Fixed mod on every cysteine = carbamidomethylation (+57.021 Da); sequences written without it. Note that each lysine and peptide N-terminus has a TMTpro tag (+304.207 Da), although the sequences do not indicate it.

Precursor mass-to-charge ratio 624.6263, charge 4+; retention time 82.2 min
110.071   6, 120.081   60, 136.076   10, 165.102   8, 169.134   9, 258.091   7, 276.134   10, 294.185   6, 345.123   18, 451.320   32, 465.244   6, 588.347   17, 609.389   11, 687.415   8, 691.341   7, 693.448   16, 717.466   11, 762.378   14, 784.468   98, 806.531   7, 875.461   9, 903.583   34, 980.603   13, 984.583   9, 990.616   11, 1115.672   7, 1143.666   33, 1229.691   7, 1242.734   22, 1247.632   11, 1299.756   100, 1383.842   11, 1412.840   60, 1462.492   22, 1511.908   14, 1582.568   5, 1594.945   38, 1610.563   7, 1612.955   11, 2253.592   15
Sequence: DKAGYVGLVTVPVATLAGR
Estimated confidence: 0.99
Modified residues: only the fixed ones | Mass error: -0.3 ppm | Cleavages seen: 10 of 18 | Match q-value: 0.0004 | Neutral mass: 2494.476 Da | Order not shown by the fragments: D1-G4, A14-R19
Fragment ions:
y6: 588.347
y7: 687.415
y8: 784.468
y10: 984.583
b4: 980.603
b5: 1143.666
b6: 1242.734
b7: 1299.756
b8: 1412.840
b9: 1511.908
b10: 1612.955
b10-H2O: 1594.945
a5: 1115.672
immonium Y: 136.076

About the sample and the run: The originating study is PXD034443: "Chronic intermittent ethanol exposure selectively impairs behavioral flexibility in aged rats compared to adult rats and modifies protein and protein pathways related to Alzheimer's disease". The origin of the sample is Rattus norvegicus. The sample: material: hippocampus; time: young adult (8 weeks old at start); tmt mix: ethanol gavage and water gavage rats; fraction: 19. Proteins were digested with trypsin. Instrument: Q Exactive HF.